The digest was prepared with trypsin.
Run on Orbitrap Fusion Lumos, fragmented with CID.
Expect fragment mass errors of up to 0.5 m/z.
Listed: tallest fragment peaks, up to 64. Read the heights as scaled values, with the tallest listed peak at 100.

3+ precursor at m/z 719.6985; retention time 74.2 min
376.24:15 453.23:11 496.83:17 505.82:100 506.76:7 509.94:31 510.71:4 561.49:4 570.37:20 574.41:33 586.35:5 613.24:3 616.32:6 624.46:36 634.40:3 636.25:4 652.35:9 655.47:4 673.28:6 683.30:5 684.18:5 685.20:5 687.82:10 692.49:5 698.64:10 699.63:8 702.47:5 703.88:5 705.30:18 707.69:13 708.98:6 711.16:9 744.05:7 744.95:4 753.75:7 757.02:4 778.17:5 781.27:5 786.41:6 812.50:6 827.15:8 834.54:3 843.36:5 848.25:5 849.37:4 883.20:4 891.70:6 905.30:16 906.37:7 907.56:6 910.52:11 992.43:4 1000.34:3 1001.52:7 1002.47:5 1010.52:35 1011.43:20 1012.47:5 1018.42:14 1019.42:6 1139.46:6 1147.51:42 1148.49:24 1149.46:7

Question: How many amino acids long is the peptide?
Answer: Length: 14 residues.

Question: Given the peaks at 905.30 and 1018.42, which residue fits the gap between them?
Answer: Measured gap 113.12 versus residue mass 113.08: a match to leucine or isoleucine (L/I).

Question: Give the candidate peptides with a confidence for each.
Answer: (+229.16)-SC(+57.02)LEEGLEPTC(+57.02)FEK(+229.16)
Chance of being right: 99%

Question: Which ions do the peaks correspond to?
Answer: {"y1": 376.24, "b6 2+": 453.23, "y6 2+": 505.82, "b7 2+": 509.94, "y7 2+": 570.37, "b8 2+": 574.41, "y3-H2O": 634.40, "y3": 652.35, "y9 2+": 655.47, "b10 2+": 673.28, "y4": 812.50, "b12 2+": 827.15, "b6": 905.30, "b6 13C": 906.37, "y6-H2O": 992.43, "y6": 1010.52, "y6 13C": 1011.43, "b7": 1018.42, "b7 13C": 1019.42, "y7": 1139.46, "b8": 1147.51, "b8 13C": 1148.49}

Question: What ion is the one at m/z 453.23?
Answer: The peak at m/z 453.23 is b6 2+: the first 6 residues (SCLEEG), charge 2+.